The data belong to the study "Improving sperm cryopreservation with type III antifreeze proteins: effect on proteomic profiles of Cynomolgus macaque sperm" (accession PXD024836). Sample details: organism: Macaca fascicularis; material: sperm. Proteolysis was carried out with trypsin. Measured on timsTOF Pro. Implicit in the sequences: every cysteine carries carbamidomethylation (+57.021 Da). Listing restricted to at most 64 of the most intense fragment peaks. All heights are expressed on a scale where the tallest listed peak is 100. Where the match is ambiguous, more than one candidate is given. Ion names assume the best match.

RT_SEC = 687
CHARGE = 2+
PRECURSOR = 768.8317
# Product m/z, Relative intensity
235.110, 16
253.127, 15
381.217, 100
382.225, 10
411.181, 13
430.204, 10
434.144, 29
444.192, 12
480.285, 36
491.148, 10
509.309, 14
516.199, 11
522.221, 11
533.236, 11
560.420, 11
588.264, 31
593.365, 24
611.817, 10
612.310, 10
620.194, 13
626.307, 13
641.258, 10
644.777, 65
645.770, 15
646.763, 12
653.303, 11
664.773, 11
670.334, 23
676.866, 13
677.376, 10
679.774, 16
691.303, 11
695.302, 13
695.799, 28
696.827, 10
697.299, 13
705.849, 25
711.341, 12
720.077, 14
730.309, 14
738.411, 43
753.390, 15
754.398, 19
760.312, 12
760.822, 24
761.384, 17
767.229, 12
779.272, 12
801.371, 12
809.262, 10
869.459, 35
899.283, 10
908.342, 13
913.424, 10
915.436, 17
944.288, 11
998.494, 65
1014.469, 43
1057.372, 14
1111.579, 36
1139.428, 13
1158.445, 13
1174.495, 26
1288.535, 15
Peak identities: 253.127: y2 +PH; 381.217: y3 +K; 480.285: y4 +V; 593.365: y5 +I; 753.390: y6 +C; 913.424: y7 +C; 1014.469: y8 +T; 1174.495: y9 +C; 1288.535: y10 +N; 644.777: y10^2; 695.302: y11^2 +T; 944.288: b7; 1057.372: b8 +I; 691.303: b11^2 +VKP; 767.229: b6-NH3; 1139.428: b9-NH3; 760.312: precursor-NH3^2; 434.144: internal CCI
Putative peptide: FTNCTCCIVKPH [99%]
Chemical formula: C64H101N19O19S3 | Theoretical neutral mass: 1535.6683 Da | Explained intensity: 38% | Bond coverage: 11 of 11 | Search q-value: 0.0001 | Cleavage: one end was not made by the enzyme | Stretches of unproven order: none